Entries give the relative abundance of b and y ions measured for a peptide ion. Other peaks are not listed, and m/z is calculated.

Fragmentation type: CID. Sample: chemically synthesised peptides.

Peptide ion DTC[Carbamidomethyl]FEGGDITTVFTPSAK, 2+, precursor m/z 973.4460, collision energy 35
305.182/3 y3+ | 377.113/4 b3+ |
402.235/34 y4+ | 503.282/31 y5+ |
524.181/4 b4+ | 590.316/3 y11++ |
647.338/1 y13++ | 650.351/55 y6+ |
653.224/15 b5+ | 710.245/12 b6+ |
749.419/28 y7+ | 767.266/10 b7+ |
785.393/7 y15++ | 850.467/21 y8+ |
865.409/12 y16++ | 882.293/14 b8+ |
915.933/10 y17++ | 951.515/100 y9+ |
995.378/18 b9+ | 1064.599/10 y10+ |
1096.425/11 b10+ | 1179.626/15 y11+ |
1197.473/8 b11+ | 1236.647/10 y12+ |
1293.668/33 y13+ | 1296.541/25 b12+ |
1422.711/9 y14+ | 1443.610/17 b13+ |
1544.657/22 b14+ | 1569.780/4 y15+ |
1641.710/1 b15+ | 1728.742/2 b16+ |
1729.810/2 y16+ | 1799.779/2 b17+

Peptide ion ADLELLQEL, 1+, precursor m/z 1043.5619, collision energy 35
300.155/1 b3+ | 389.203/3 y3+ |
429.198/3 b4+ | 502.287/5 y4+ |
542.282/14 b5+ | 615.371/5 y5+ |
655.366/45 b6+ | 744.414/2 y6+ |
783.425/39 b7+ | 857.498/2 y7+ |
912.467/100 b8+ | 972.525/1 y8+

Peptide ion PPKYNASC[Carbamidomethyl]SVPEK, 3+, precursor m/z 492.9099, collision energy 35
147.113/4 y1+ | 162.108/1 b3++ |
187.108/1 y3++ | 195.113/1 b2+ |
236.642/1 y4++ | 276.155/3 y2+ |
280.158/1 y5++ | 300.661/1 b5++ |
323.208/3 b3+ | 336.179/5 b6++ |
360.173/9 y6++ | 373.208/66 y3+ |
379.695/10 b7++ | 403.689/11 y7++ |
439.208/3 y8++ | 459.711/8 b8++ |
472.277/20 y4+ | 486.271/8 b4+ |
496.229/1 y9++ | 503.227/3 b9++ |
552.761/6 b10++ | 559.309/45 y5+ |
577.761/1 y10++ | 600.314/6 b5+ |
601.287/4 b11++ | 641.808/6 y11++ |
665.808/11 b12++ | 671.351/12 b6+ |
690.335/100 y12++ | 719.339/47 y6+ |
758.383/7 b7+ | 806.371/23 y7+ |
877.408/2 y8+ | 918.414/1 b8+ |
991.451/1 y9+ | 1005.446/1 b9+ |
1104.514/5 b10+ | 1154.515/2 y10+ |
1282.610/1 y11+